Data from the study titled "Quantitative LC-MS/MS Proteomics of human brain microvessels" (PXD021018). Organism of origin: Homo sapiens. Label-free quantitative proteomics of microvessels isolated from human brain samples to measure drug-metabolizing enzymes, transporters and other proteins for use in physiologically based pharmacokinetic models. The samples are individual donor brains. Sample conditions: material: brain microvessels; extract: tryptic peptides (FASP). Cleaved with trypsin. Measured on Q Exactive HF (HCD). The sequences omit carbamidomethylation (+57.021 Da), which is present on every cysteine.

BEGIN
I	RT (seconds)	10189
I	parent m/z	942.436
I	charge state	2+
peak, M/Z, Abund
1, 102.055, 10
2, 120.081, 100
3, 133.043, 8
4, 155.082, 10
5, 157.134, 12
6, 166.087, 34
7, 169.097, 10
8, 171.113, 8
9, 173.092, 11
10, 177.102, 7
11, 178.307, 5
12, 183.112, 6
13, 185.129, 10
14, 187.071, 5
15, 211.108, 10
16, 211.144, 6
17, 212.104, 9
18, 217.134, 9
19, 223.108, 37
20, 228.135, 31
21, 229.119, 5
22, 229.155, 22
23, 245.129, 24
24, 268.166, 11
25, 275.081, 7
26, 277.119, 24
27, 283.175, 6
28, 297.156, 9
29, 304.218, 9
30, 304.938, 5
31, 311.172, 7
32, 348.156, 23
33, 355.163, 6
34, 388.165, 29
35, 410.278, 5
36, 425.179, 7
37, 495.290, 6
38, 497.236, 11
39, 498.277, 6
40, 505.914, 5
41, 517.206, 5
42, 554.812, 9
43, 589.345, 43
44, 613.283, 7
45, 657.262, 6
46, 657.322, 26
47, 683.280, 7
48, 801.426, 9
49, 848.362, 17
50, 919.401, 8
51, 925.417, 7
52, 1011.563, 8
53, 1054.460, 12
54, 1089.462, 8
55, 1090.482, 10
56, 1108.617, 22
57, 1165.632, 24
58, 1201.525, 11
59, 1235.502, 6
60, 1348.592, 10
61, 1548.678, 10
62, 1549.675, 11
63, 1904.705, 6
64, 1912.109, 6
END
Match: INCLEGTHEFFEAIGF
Conf.: firm, 99%
Could also be: none close
Monoisotopic mass: 1882.8560 Da
Bond coverage: 9 of 15
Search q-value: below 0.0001
Protein: UBX domain-containing protein 6 (UBXN6, Q9BZV1)
Protein's organism: Homo sapiens
Neutral mass: 1882.857 Da
Cleavage: one end was not made by the enzyme
Residues whose order the peaks leave open: I1-N2, L4-H8, E12-A13
Matched peaks: 102.055 -> E immonium, 120.081 -> F immonium, 133.043 -> C(cam) immonium, 166.087 -> y1, 211.108 -> b2-NH3, 223.108 -> y2, 228.135 -> b2, 348.156 -> int FEA, 388.165 -> b3, 425.179 -> int EGTH, 517.206 -> int NCLE, 925.417 -> b8, 1054.460 -> b9, 1201.525 -> b10, 1348.592 -> b11, 1548.678 -> b13, 1549.675 -> b13 13C